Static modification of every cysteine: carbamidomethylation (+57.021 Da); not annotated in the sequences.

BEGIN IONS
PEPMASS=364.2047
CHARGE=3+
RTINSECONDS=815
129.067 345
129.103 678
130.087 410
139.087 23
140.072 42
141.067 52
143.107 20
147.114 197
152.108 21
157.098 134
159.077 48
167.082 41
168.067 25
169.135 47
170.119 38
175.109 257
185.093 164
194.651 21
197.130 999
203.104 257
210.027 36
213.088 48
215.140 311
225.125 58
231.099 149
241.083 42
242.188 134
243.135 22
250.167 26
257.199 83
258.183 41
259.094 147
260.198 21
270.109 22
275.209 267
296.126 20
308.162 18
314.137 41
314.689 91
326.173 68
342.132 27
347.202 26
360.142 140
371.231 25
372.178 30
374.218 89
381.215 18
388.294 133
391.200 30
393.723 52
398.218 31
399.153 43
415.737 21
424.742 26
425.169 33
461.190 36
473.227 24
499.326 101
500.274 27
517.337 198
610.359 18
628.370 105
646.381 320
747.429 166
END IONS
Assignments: y1-18 at 129.103; y1-17 at 130.087; y1 at 147.114; y3(2+) at 194.651; a2 at 215.140; b2-18 at 225.125; b2 at 243.135; y4-18(2+) at 250.167; y2-18 at 257.199; y2-17 at 258.183; y2 at 275.209; y5-18(2+) at 314.689; b3-18 at 326.173; int. TEE-18 at 342.132; int. TEE at 360.142; int. EIK at 371.231; int. EEI at 372.178; y6(2+) at 374.218; y3 at 388.294; y7-18(2+) at 415.737; y7(2+) at 424.742; int. TTEE at 461.190; int. TEEI at 473.227; y4-18 at 499.326; int. EEIK at 500.274; y4 at 517.337; y5-18 at 628.370; y5 at 646.381; y6 at 747.429
ID: EITTEEIKK, probability 0.99
Calculated mass: 1089.5918 Da
Precursor error: +0.5 ppm
Explained intensity: 52%
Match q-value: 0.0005
Protein's organism: Kuenenia stuttgartiensis
Measured neutral mass: 1089.592 Da
Residues whose order the peaks leave open: E1-I2

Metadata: Sample species: Candidatus Kuenenia stuttgartensis. Sample details: run type: fraction series; strain: CSTR1; material: cell extract; extract: size exclusion fraction F17 (0.5 mL); fraction: F17. Protease for the digest: trypsin. The spectra come from Orbitrap Fusion, and fragmentation was by HCD.